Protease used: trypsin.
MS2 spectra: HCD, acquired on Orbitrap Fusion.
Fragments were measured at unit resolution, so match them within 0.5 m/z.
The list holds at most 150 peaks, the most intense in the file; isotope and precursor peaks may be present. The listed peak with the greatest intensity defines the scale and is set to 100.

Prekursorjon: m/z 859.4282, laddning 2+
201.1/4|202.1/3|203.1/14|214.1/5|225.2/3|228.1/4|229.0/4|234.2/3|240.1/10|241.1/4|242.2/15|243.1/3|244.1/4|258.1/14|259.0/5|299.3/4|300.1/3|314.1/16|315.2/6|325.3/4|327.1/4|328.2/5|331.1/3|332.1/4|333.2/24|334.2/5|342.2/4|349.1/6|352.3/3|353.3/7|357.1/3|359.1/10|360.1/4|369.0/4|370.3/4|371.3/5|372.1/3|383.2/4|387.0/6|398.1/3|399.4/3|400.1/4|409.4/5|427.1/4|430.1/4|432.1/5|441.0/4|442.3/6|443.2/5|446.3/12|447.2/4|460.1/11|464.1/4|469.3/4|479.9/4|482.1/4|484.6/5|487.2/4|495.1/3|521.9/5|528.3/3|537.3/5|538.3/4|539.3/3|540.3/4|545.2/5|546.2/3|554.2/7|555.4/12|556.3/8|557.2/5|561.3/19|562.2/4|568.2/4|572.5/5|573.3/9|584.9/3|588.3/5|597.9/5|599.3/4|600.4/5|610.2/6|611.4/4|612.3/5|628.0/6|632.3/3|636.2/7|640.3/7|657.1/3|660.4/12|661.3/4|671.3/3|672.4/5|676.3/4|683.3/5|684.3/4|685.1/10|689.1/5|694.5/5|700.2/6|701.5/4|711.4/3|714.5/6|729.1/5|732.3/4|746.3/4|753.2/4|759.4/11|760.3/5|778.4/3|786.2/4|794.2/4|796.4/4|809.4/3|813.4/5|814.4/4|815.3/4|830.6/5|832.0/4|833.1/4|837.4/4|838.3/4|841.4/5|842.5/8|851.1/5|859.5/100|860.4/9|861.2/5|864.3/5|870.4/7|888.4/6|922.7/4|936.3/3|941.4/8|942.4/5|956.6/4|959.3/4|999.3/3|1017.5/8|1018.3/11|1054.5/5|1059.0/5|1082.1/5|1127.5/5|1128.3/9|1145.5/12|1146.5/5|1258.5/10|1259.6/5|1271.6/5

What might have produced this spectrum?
{"TTEQLQEEVVDLKGE": "high, 99%"}

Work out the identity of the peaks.
333.2 y3, 561.3 y5, 314.1 b3-H2O, 203.1 b2, 660.4 y6, 446.3 y4, 1145.5 y10, 555.4 b5-H2O, 460.1 b4, 759.4 y7, 1258.5 y11, 573.3 b5, 941.4 b8-H2O, 1017.5 y9, 888.4 y8, 813.4 b7-NH3, 760.3 y7 M+1, 683.3 b6-H2O, 1259.6 y11 M+1, 1146.5 y10 M+1, 332.1 b3, 661.3 y6 M+1, 447.2 y4 M+1, 562.2 y5 M+1